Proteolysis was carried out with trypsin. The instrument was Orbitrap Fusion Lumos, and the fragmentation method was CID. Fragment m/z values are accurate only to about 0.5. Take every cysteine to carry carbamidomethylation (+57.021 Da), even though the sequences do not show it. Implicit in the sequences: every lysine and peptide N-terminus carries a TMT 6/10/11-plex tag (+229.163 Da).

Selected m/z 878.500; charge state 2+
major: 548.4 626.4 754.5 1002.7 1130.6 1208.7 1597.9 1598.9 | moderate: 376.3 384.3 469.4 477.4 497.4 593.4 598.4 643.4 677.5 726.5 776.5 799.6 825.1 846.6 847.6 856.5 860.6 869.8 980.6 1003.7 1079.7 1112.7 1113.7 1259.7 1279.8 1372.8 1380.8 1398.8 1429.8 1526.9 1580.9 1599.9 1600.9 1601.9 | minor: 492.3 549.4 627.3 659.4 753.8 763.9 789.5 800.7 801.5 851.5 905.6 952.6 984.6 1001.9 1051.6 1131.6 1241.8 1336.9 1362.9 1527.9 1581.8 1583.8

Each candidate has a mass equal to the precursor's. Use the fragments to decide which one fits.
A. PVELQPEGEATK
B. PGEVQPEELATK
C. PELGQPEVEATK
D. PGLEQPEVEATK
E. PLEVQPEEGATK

It is D, PGLEQPEVEATK. Matching b and y ions: 9 for A, 9 for B, 17 for C, 21 for D and 7 for E.

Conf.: 0.99
Peak identities: 376.3: y1 | 384.3: b2 | 469.4: a3 | 477.4: y2 | 497.4: b3 | 548.4: y3 | 549.4: y3 isotope | 598.4: a4 | 626.4: b4 | 627.3: b4 isotope | 659.4: y4-H2O | 677.5: y4 | 726.5: a5 | 754.5: b5 | 776.5: y5 | 851.5: b6 | 869.8: p-H2O 2+ | 905.6: y6 | 952.6: a7 | 980.6: b7 | 984.6: y7-H2O | 1002.7: y7 | 1003.7: y7 isotope | 1051.6: a8 | 1079.7: b8 | 1112.7: y8-H2O | 1113.7: y8-NH3 | 1130.6: y8 | 1131.6: y8 isotope | 1208.7: b9 | 1241.8: y9-H2O | 1259.7: y9 | 1279.8: b10 | 1362.9: b11-H2O | 1372.8: y10 | 1380.8: b11 | 1429.8: y11